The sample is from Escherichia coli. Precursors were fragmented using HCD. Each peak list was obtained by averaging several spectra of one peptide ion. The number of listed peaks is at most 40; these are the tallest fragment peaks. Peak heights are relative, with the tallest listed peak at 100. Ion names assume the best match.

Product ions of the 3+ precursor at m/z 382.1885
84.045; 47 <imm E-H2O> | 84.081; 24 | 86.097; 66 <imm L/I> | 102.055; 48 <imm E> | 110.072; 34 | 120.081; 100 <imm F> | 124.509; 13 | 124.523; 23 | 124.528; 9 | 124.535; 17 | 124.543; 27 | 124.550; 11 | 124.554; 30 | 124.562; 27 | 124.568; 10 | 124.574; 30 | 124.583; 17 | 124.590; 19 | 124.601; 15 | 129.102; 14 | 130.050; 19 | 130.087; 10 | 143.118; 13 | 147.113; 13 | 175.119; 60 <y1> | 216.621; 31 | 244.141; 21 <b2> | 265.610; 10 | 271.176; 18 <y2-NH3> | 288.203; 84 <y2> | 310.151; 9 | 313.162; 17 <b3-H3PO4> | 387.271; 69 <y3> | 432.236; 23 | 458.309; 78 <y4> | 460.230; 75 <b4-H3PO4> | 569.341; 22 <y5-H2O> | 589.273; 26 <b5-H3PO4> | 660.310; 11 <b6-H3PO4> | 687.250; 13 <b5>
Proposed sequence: SRS(ph)FEAVIR
Assignment confidence: 90%
Next best: S(ph)RSFEAVIR 5%
Elemental formula: C46H78N15O17P
Monoisotopic mass: 1143.5438 Da
From protein: Relaxosome protein TraY (traY, P06627)
Protein positions: 36-44
Residues the ladder does not order: S1-R2, S3-E5